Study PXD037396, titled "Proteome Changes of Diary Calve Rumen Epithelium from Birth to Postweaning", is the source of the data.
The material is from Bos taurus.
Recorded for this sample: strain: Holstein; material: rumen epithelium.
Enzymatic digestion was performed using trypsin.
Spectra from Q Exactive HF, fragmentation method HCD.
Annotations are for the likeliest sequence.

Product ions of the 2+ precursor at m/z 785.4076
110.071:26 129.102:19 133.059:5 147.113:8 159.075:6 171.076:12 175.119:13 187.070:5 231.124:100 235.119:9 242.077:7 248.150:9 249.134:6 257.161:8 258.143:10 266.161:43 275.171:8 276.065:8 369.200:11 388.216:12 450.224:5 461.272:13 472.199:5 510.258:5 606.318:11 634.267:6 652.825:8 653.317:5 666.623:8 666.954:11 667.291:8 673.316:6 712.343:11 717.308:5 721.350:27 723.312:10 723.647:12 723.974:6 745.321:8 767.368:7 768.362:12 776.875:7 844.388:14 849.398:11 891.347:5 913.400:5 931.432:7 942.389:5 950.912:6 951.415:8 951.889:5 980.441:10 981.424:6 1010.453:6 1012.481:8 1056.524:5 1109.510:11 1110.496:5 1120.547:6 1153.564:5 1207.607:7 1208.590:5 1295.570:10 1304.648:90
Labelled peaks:
147.11 y1
275.17 y2
461.27 y4
1120.55 y10
1207.61 y11
1304.65 y12
652.83 y12^2
721.35 y13^2
266.16 b2
1010.45 b9
712.34 b13^2
129.10 y1-18
257.16 y2-18
258.14 y2-17
248.15 b2-18
249.13 b2-17
472.20 internal PSSAE
110.07 Imm-H
Assignment: KHPSSAEC(+57.02)LVSVQK
Match probability: 99%
Competing matches: none close
Modifications: carbamidomethylation on C8 | Bonds covered: 8 of 13 | Protein: Nuclear mitotic apparatus protein 1 (NUMA1, A0ABI0P0E9) | Protein positions: 73-86 | Protein's organism: Bos taurus | Observed mass: 1568.801 Da